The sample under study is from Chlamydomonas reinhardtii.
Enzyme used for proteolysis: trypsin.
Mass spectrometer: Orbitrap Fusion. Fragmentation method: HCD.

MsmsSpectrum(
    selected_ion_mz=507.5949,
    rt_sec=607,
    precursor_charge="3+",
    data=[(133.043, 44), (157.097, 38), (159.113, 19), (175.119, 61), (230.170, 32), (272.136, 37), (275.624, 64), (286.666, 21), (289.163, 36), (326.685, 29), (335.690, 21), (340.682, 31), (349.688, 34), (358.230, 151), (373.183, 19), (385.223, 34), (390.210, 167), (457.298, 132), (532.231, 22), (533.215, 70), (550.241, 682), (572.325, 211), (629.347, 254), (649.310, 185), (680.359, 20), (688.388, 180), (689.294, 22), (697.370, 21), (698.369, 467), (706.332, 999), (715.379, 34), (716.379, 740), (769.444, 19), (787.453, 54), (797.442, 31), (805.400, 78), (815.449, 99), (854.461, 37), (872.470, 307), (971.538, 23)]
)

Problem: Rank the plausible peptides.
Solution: [+229.1629]-QVDGSVGVC[+57.0215]TNR
How sure: 99%

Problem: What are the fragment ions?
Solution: Imm-C(cam) at 133.043, int(VG) at 157.097, y1 at 175.119, intact tag at 230.170, y2-17 at 272.136, y4(2+) at 275.624, y2 at 289.163, b1 at 358.230, y3-17 at 373.183, y3 at 390.210, b2 at 457.298, y4-18 at 532.231, y4-17 at 533.215, y4 at 550.241, b3 at 572.325, b4 at 629.347, y5 at 649.310, a5 at 688.388, b5-18 at 698.369, y6 at 706.332, b5 at 716.379, a6 at 787.453, b6-18 at 797.442, y7 at 805.400, b6 at 815.449, b7-18 at 854.461, b7 at 872.470, b8 at 971.538